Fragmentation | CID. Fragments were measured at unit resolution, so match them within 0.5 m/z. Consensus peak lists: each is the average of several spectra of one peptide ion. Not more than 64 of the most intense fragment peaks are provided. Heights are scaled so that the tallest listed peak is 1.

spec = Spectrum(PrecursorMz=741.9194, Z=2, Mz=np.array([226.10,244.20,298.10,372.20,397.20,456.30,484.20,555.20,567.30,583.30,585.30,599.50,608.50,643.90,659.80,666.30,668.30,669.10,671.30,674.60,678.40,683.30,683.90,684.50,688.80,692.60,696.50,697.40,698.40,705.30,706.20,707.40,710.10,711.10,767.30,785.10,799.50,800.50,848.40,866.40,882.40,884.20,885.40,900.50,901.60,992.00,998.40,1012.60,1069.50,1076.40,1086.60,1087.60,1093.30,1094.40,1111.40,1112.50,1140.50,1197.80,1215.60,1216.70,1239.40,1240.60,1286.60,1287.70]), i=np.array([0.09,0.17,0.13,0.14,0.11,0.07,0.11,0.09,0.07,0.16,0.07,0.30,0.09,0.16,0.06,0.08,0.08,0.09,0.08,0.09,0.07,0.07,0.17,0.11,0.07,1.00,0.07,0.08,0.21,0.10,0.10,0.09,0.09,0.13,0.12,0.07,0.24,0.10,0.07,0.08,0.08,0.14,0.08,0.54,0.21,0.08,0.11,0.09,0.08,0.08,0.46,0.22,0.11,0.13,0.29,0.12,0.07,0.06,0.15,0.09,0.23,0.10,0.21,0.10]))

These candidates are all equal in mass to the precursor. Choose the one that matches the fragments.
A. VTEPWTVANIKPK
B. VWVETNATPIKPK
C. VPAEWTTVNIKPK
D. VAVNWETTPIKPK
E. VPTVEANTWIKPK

The peptide is VPAEWTTVNIKPK (C). Matched b and y ion counts: 9 for A, 12 for B, 21 for C, 10 for D and 14 for E.

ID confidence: very strong
Identified fragments:
y2 +PK: 244.20
y3 +K: 372.20
y6 +VNI: 698.40
y7 +T: 799.50
y8 +T: 900.50
y9 +W: 1086.60
y10 +E: 1215.60
y10²⁺: 608.50
y11 +A: 1286.60
y11²⁺: 643.90
y12²⁺ +P: 692.60
b4: 397.20
b5 +W: 583.30
b7 +TT: 785.10
b8 +V: 884.20
b9 +N: 998.40
b10 +I: 1111.40
y2-H2O: 226.10
y8-H2O: 882.40
y9-NH3: 1069.50
y10-H2O: 1197.80
y12-H2O²⁺: 683.30
b6-H2O: 666.30
b7-H2O: 767.30
b8-H2O: 866.40
b10-NH3: 1094.40
a5: 555.20
y5 or y10-H2O²⁺: 599.50
y7 isotope: 800.50
y8 isotope: 901.60
y9 isotope: 1087.60
b10 isotope: 1112.50
y10 isotope: 1216.70
y11 isotope: 1287.70